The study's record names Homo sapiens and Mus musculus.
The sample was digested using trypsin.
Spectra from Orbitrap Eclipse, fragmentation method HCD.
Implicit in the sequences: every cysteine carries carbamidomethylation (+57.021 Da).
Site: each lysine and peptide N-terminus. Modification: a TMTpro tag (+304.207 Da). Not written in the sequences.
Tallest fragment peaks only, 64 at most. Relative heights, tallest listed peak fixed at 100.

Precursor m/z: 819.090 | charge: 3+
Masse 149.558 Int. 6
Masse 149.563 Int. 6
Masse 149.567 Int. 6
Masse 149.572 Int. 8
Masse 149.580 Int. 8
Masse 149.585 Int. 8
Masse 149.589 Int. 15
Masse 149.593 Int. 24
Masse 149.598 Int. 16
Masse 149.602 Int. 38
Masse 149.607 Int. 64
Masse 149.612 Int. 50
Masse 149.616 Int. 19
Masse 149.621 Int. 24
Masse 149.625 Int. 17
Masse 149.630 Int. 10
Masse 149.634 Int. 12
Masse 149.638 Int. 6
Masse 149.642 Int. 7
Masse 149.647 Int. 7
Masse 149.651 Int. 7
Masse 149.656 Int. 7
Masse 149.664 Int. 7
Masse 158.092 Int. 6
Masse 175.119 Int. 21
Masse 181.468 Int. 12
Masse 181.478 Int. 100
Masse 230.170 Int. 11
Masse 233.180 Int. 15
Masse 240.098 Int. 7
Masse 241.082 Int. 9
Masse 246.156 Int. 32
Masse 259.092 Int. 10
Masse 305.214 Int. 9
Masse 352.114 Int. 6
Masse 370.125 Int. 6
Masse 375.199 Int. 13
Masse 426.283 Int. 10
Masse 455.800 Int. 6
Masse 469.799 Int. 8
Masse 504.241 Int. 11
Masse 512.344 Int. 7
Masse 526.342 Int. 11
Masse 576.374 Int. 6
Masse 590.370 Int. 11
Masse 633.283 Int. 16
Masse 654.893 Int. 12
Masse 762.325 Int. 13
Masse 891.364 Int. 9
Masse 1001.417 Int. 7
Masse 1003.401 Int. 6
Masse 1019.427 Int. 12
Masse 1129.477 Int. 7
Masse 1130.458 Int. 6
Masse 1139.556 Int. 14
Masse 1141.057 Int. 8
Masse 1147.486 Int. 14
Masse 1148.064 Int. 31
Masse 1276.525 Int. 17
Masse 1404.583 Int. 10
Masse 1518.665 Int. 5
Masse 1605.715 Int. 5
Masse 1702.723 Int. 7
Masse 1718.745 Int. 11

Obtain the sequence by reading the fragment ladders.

A precursor at m/z 819.090 with charge 3+ means a neutral mass of 2454.248 Da.

Reading the y ions from the C-terminus, with water plus a proton (19.018) as the start:
y1 175.119: +156.101 = R
y2 246.156: +71.037 = A
y3 375.199: +129.043 = E
y4 504.241: +129.042 = E
y5 633.283: +129.042 = E
y6 762.325: +129.042 = E
y7 891.364: +129.039 = E
y8 1019.427: +128.063 = Q
y9 1147.486: +128.059 = Q
y10 1276.525: +129.039 = E
y11 1404.583: +128.058 = Q
y 1718.745: +314.162 = an unassigned stretch
Delta mass, final y ion to intact peptide (MH+): 736.51 = K(+304.21) with the terminal +304.21

From these steps alone: K(314.162 Da)QEQQEEEEEAR.

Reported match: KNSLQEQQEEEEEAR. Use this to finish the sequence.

314.162 Da is NSL, whose residues add up to 314.159.
Calculated mass 2454.248 Da; observed 2454.248 Da.

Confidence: 99%
Fragment assignments: 158.092 y1-NH3, 175.119 y1, 246.156 y2, 305.214 whole tag, 375.199 y3, 426.283 b2²⁺, 469.799 b3²⁺, 504.241 y4, 526.342 b4²⁺, 590.370 b5²⁺, 633.283 y5, 654.893 b6²⁺, 762.325 y6, 891.364 y7, 1001.417 y8-H2O, 1019.427 y8, 1129.477 y9-H2O, 1130.458 y9-NH3, 1147.486 y9, 1276.525 y10, 1404.583 y11, 1718.745 y14